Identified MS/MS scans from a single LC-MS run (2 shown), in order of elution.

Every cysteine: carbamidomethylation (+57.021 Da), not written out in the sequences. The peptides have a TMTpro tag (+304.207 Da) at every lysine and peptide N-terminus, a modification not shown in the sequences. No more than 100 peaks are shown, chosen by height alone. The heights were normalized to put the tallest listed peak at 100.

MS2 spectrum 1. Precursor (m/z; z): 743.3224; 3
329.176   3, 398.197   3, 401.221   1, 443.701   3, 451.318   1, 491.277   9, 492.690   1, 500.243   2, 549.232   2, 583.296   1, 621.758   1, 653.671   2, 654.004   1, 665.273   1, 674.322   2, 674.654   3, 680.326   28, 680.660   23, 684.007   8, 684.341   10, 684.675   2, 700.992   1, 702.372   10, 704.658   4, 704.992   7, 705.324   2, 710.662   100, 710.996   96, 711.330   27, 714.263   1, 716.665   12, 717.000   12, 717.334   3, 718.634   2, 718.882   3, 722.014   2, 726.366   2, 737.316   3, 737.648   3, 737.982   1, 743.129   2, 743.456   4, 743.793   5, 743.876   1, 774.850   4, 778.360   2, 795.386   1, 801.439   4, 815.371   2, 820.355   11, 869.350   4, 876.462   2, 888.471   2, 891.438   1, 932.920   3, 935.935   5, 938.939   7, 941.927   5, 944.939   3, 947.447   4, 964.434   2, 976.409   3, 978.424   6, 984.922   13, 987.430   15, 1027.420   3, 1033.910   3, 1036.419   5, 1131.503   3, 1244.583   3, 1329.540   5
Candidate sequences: {"GEPNVSY[Phospho]ICS[Phospho]RYYR": "98%"}
Modified residues: phosphorylation on Y7 and phosphorylation on S10
Fragment annotation:
mz,ion
329.176,y4^2
443.701,y6-H3PO4^2
491.277,b2
492.690,y6^2
500.243,y7-H3PO4^2
549.232,y7^2
621.758,y8-H3PO4^2
665.273,y9-H3PO4^2
702.372,b4
710.662,precursor-H3PO4^3
710.996,precursor-H3PO4^3 isotope
711.330,precursor-H3PO4^3 2nd isotope
714.263,y9^2
726.366,y5-H3PO4
737.316,precursor-H2O^3
737.648,precursor-H2O^3 isotope
737.982,precursor-H2O^3 2nd isotope
801.439,b5
815.371,b11-H3PO4^2
820.355,y12-H3PO4^2
869.350,y12^2
888.471,b6
1027.420,b13^2
1131.503,b7
1244.583,b8
1329.540,y9-H3PO4

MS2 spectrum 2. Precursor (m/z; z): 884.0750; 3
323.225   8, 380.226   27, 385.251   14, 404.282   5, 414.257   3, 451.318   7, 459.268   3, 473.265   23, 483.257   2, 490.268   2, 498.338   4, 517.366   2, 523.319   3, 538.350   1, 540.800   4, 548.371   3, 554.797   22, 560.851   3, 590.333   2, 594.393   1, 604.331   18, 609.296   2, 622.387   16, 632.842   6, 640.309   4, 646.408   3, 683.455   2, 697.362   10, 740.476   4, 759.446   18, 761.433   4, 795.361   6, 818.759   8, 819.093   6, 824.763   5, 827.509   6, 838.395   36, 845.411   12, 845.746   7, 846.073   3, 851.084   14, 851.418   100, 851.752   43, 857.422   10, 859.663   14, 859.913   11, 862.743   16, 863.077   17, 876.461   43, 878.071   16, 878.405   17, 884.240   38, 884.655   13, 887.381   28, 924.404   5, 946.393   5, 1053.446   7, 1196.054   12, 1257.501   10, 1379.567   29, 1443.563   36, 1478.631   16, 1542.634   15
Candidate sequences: {"AFVHWYVGEGM[Oxidation]EEGEFSEAR": "98%"}
Modified residues: oxidation on M11
Fragment annotation:
mz,ion
380.226,b4^2
473.265,b5^2
523.319,b2
554.797,b6^2
594.393,a3
604.331,b7^2
609.296,y5
622.387,b3
632.842,b8^2
697.362,b9^2
759.446,b4
795.361,y7
862.743,precursor-CH4SO^3
863.077,precursor-CH4SO^3 isotope
878.071,precursor-H2O^3
878.405,precursor-H2O^3 isotope
924.404,y8
946.393,y16^2
1053.446,y9
1257.501,y11
1379.567,y13-CH4SO
1443.563,y13
1478.631,y14-CH4SO
1542.634,y14

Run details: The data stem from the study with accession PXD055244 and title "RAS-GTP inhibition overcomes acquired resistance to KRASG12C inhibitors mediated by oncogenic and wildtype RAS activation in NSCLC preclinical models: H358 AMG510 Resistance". Sample origin: Homo sapiens. Urea lysis, reduction/alkylation, trypsin digestion, TMTpro labelling; pTyr immunoprecipitation or high-pH reversed-phase fractionation with IMAC phosphopeptide enrichment; nanoLC-MS/MS on a Q Exactive HF-X, top-20 DDA. Sample details: strain: NCI-H358; material: cells; mixed: parental and AMG510-resistant cells, untreated or AMG510-treated, 3 replicates each. Peptides were generated by digestion with trypsin.